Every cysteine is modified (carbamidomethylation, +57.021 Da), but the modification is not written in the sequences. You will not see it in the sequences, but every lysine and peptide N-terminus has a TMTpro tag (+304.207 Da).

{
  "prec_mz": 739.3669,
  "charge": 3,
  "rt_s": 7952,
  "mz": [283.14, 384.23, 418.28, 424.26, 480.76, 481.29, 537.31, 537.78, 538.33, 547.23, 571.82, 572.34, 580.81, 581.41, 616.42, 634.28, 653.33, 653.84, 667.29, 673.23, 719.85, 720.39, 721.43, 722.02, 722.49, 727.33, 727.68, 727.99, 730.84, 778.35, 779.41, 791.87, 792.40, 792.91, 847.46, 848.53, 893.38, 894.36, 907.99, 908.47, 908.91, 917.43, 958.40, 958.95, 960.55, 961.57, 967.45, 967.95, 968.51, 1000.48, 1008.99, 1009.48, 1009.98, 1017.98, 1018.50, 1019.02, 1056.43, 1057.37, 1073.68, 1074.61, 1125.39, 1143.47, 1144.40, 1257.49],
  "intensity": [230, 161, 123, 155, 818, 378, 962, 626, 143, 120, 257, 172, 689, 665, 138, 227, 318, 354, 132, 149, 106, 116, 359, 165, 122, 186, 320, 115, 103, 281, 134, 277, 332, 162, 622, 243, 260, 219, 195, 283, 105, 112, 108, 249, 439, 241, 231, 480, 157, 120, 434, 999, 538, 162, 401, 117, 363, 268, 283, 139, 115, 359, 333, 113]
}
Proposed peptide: LSDGGLLLSYDGSSYTTY, 0.99
Elemental formula: C93[13C]7H151N19[15N]2O35 | Theoretical neutral mass: 2215.0857 Da | Precursor error: -3.1 ppm | Matched intensity: 42% | Cleavages seen: 13 of 17 | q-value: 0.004 | Species: Homo sapiens | Order taken from the database: S2-L6
Labelled peaks:
283.14 y2
384.23 y3
418.28 b1
547.23 y4
571.82 b9-H2O++
580.81 b9++
634.28 y5
720.39 b11++
721.43 y6
778.35 y7
779.41 y7 13C
792.40 b13++
847.46 b6
848.53 b6 13C
893.38 y8
907.99 b15-H2O++
960.55 b7
961.57 b7 13C
967.95 b16++
1008.99 b17-H2O++
1018.50 b17++
1056.43 y9
1057.37 y9 13C
1073.68 b8
1074.61 b8 13C
1143.47 y10

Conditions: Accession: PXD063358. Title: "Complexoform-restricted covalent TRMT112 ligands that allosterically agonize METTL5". Source species: Homo sapiens. Conditions of this sample: strain: Ramos; material: cells; extract: streptavidin enrichment of probe-labelled proteins (protein-directed ABPP); method: TMT multiplex, MS3, Orbitrap; multiplexed conditions: DMSO or competitors FWG-1A, FWG-1B, FWG-2A, FWG-2B (50 µM, 3 h) followed by alkyne probes FWG-3A, FWG-3B, FWG-4A, FWG-4B (10 µM, 1 h); fraction: 07. The digest was prepared with trypsin. Dissociation method: CID. Fragment m/z values are accurate only to about 0.5.